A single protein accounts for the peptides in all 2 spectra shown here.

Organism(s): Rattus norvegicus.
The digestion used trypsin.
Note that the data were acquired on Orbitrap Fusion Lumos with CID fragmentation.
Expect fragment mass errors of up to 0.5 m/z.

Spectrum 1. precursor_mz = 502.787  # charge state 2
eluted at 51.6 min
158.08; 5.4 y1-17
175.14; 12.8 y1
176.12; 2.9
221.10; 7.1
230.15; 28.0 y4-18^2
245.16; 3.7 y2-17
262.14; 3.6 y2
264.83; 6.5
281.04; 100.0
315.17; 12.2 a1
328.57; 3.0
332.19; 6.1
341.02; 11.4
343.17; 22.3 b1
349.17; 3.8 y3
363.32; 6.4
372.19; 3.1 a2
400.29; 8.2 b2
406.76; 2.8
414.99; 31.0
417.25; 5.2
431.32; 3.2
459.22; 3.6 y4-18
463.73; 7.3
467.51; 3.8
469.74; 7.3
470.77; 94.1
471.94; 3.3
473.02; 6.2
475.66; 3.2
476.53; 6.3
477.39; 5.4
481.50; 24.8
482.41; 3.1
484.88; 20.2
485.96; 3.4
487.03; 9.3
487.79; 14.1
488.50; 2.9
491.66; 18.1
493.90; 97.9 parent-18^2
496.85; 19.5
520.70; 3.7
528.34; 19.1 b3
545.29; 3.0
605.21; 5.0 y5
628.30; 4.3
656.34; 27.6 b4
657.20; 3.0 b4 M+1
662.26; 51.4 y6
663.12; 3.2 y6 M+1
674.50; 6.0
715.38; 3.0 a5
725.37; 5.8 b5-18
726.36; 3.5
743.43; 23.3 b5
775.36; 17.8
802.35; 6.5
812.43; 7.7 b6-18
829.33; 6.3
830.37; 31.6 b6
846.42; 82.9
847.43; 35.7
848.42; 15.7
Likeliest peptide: [+229.1629]-IGQQSSR
Assignment confidence: 0.99

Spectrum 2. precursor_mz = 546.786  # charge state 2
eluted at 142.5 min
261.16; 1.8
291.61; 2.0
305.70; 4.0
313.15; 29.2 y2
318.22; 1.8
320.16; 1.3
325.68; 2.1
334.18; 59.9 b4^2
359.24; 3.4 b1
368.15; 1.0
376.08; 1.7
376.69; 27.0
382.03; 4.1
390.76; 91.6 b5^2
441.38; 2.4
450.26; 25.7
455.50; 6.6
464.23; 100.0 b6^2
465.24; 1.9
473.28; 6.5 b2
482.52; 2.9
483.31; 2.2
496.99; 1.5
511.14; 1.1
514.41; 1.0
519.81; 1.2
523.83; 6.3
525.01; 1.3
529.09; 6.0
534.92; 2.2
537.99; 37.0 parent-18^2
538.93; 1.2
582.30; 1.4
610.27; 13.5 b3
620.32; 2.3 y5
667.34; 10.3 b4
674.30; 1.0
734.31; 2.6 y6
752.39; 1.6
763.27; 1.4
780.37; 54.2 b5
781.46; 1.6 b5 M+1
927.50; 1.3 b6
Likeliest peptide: [+229.1629]-ENHGIFF
Assignment confidence: 0.99

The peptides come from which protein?
Macrophage-capping protein (Capg, Q6AYC4).

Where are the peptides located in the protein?
ENHGIFF (37-43), IGQQSSR (65-71).

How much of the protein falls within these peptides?
covered=14; length=349 residues; coverage=4%